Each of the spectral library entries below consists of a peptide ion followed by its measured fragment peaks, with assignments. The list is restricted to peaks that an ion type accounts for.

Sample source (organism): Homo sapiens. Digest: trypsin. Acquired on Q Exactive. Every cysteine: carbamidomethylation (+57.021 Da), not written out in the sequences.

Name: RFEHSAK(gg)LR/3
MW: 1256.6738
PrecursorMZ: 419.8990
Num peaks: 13
110.07 100 Imm-H
175.12 25 y1+
285.64 52 b4++
288.20 22 y2+
320.15 11 b5-H2O++
329.16 16 b5++
405.22 17 a3+
413.90 73 parent-H2O+++
433.22 73 b3+
530.34 23 y3+
570.28 28 b4+
601.38 50 y4+
688.41 57 y5+
Conf.: 0.99